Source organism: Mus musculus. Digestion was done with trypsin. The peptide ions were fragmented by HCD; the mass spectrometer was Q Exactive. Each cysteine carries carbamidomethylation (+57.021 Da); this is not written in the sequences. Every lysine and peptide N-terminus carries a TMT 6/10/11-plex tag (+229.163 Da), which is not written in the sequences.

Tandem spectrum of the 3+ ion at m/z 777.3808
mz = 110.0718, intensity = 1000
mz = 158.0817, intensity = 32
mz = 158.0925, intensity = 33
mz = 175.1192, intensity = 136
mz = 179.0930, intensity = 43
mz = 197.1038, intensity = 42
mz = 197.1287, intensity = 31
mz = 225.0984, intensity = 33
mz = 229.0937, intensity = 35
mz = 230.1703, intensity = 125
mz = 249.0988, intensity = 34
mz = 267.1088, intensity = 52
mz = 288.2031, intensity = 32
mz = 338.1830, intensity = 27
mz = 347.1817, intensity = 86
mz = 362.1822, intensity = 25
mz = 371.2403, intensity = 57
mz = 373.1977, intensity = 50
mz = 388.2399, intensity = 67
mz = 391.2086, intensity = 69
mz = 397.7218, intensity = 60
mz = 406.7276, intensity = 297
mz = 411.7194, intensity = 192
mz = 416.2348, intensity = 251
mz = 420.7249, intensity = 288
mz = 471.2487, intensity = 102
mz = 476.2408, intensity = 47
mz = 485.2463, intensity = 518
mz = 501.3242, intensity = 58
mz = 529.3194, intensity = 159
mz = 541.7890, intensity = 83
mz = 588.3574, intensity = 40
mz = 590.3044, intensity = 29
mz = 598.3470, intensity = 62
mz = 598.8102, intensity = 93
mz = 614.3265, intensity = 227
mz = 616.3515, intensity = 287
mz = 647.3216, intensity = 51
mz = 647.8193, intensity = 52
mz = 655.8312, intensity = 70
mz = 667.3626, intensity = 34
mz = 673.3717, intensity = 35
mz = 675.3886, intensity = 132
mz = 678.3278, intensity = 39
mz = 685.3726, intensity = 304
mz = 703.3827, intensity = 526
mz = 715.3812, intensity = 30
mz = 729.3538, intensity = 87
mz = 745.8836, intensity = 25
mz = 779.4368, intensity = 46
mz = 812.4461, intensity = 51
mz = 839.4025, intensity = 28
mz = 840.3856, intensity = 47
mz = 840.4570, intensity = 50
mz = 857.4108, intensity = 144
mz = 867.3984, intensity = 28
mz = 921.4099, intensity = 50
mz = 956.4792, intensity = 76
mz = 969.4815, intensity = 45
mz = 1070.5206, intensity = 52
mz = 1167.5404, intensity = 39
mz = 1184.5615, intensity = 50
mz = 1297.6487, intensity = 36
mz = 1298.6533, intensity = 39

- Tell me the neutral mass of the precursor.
  That works out to 2329.121 Da: (m/z − 1.00728) × 3.

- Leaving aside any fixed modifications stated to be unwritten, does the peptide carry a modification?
  Yes: oxidation on M16.

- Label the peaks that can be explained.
  175.1192 y(1) +R, 288.2031 y(2) +L, 678.3278 y(5) +NEM(+15.99), 921.4099 y(7) +QD, 416.2348 b(2) +GE, 529.3194 b(3) +I, 616.3515 b(4) +S, 703.3827 b(5) +S, 420.7249 b(6)^2 +H, 969.4815 b(7) +E, 485.2463 b(7)^2, 541.7890 b(8)^2 +L, 598.8102 b(9)^2 +N, 655.8312 b(10)^2 +N, 158.0925 y(1)-NH3, 371.2403 y(3)-CH4SO, 614.3265 y(5)-CH4SO, 729.3538 y(6)-CH4SO, 857.4108 y(7)-CH4SO, 956.4792 y(8)-CH4SO, 1070.5206 y(9)-CH4SO, 1184.5615 y(10)-CH4SO, 1297.6487 y(11)-CH4SO, 685.3726 b(5)-H2O, 411.7194 b(6)-H2O^2, 476.2408 b(7)-H2O^2, 647.3216 b(10)-NH3^2, 388.2399 a(2), 501.3242 a(3), 588.3574 a(4), 675.3886 a(5), 197.1038 int(SH-CO), 225.0984 int(SH), 229.0937 int(NN), 249.0988 int(HE-H2O), 267.1088 int(HE), 110.0718 H immonium, 230.1703 intact tag, 647.8193 b(10)-NH3^2 iso1, 1298.6533 y(11)-CH4SO iso1

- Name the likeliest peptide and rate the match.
  GEISSHELNNVQDNEM(+15.99)LR
Confidence: 0.99

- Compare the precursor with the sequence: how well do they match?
  That is an error of +1.5 ppm, since the calculated m/z is 777.3797.